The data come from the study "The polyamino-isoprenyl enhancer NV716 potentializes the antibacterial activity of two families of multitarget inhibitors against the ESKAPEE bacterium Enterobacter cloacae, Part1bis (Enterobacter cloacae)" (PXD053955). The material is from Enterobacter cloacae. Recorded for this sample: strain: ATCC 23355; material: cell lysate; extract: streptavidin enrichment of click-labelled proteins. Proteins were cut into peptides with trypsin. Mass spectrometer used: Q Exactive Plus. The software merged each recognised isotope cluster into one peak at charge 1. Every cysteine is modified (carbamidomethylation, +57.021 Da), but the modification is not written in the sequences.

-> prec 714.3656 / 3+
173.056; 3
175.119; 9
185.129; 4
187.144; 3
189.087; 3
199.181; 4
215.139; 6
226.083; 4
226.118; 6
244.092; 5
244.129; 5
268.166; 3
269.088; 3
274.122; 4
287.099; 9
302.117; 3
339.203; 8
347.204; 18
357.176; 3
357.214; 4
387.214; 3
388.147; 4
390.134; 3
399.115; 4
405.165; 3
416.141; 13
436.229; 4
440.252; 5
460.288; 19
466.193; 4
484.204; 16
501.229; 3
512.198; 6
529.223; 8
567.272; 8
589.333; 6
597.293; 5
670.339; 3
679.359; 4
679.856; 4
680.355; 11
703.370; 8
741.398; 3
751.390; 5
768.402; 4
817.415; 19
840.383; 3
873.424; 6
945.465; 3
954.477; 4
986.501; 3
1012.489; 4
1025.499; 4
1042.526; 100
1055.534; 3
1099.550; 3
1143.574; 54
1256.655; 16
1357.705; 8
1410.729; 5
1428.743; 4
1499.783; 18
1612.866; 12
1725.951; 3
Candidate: DGNELIAATITPQHLMFNR
Estimated confidence: firm
Lower-ranked matches: none
Modifications: none | Calculated mass: 2140.0735 Da | Precursor mass error: +0.7 ppm | Share of listed intensity explained: 72% | Observed mass: 2140.075 Da | Order not shown by the fragments: D1-G2, F17-N18
Ion assignments:
173.06 b_2
175.12 y_1
185.13 internal IA
187.14 internal TI-CO
215.14 internal TI
226.08 internal NE-H2O
226.12 internal PQ
244.09 internal NE
244.13 internal AAT
269.09 b_3-H2O
287.10 b_3
357.18 internal NEL
357.21 internal IAAT
388.15 a_4
399.12 b_4-NH3
416.14 b_4
436.23 y_3
440.25 internal ITPQ
501.23 a_5
512.20 b_5-NH3
529.22 b_5
567.27 y_4
679.36 y_11²⁺
679.86 y_11²⁺ 13C
680.36 y_5
817.42 y_6
945.47 y_7
1025.50 y_8-NH3
1042.53 y_8
1143.57 y_9
1256.66 y_10
1357.71 y_11
1410.73 y_12-H2O
1428.74 y_12
1499.78 y_13
1612.87 y_14
1725.95 y_15